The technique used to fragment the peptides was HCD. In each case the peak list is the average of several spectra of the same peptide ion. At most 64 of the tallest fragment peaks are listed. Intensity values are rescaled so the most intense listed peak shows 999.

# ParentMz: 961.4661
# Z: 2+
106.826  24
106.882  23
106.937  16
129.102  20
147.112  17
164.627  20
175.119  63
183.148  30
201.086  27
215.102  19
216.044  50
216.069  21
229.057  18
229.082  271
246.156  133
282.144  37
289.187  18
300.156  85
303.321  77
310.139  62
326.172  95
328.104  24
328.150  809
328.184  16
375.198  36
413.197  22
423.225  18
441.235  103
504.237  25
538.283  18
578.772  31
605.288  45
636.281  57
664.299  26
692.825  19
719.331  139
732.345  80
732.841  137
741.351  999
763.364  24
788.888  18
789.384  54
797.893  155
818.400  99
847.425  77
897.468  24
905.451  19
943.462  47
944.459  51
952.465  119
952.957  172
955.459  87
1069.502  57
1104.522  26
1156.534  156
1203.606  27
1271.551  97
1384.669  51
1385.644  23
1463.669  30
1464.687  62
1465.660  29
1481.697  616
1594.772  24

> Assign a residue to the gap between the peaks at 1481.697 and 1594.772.
It works out to 113.075, which fits leucine or isoleucine (L/I) (residue mass 113.084).

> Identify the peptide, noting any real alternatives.
#1 [+42.0106]-ADVLPLDSNHVNTEEAR 99%

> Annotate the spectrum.
y1+ at 175.119; a2+ at 201.086; DV internal at 215.102; b2+ at 229.082; y2+ at 246.156; a3+ at 300.156; b3-H2O+ at 310.139; PLD internal at 326.172; b3+ at 328.150; DVL internal at 328.184; y3+ at 375.198; PLDS internal at 413.197; b4-H2O+ at 423.225; b4+ at 441.235; y4+ at 504.237; b5+ at 538.283; y10++ at 578.772; y5+ at 605.288; y11++ at 636.281; PLDSNH internal at 664.299; y12++ at 692.825; y6+ at 719.331; y13-H2O++ at 732.345; y13-NH3++ at 732.841; y13++ at 741.351; y14-H2O++ at 788.888; y14-NH3++ at 789.384; y14++ at 797.893; y7+ at 818.400; y15++ at 847.425; prec-H2O++ at 952.465; prec-NH3++ at 952.957; y8+ at 955.459; y9+ at 1069.502; b10+ at 1104.522; y10+ at 1156.534; b11+ at 1203.606; y11+ at 1271.551; y13+ at 1481.697; y14+ at 1594.772

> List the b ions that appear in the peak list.
b2, b3, b4, b5, b10 and b11.

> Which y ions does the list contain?
y1, y2, y3, y4, y5, y6, y7, y8, y9, y10, y11, y12, y13, y14 and y15.

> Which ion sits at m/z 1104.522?
m/z 1104.522 corresponds to b10+, i.e. the first 10 residues (ADVLPLDSNH), charge 1+.

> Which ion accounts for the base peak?
The peak at m/z 741.351 belongs to y13++, i.e. the last 13 residues (PLDSNHVNTEEAR), charge 2+.